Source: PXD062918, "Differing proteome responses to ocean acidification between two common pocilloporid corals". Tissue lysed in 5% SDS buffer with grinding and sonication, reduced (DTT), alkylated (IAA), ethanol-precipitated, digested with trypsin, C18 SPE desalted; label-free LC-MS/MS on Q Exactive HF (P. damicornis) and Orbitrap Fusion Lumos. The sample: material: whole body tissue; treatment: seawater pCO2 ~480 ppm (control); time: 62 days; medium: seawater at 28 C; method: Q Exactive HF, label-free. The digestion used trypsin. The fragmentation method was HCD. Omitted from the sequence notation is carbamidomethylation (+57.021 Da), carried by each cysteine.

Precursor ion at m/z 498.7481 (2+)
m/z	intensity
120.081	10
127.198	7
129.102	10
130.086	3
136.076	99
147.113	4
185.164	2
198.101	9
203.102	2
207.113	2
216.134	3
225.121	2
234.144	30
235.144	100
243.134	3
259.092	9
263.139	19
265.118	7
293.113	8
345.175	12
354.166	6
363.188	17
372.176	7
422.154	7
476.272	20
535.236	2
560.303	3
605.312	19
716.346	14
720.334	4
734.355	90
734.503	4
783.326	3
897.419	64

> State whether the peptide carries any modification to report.
No modifications to list.

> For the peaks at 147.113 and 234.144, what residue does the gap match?
The gap comes to 87.031. The residue that fits is serine (S), residue mass 87.032.

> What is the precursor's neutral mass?
Neutral mass: 995.482 Da; formula: (m/z − 1.00728) × 2.

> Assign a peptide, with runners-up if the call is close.
VYEEIESK
Estimated probability: 99%

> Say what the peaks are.
mz,ion
147.113,y1
234.144,y2
363.188,y3
476.272,y4
605.312,y5
734.355,y6
897.419,y7
263.139,b2
129.102,y1-H2O
130.086,y1-NH3
216.134,y2-H2O
345.175,y3-H2O
716.346,y6-H2O
235.144,a2
225.121,internal EI-H2O
243.134,internal EI
259.092,internal EE
265.118,internal YE-CO
293.113,internal YE
354.166,internal EEI-H2O
372.176,internal EEI
422.154,internal YEE
136.076,Imm-Y

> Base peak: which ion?
The signal at m/z 235.144 is annotated a2: the first 2 residues (VY), charge 1+, minus CO.

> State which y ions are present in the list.
y1, y2, y3, y4, y5, y6 and y7.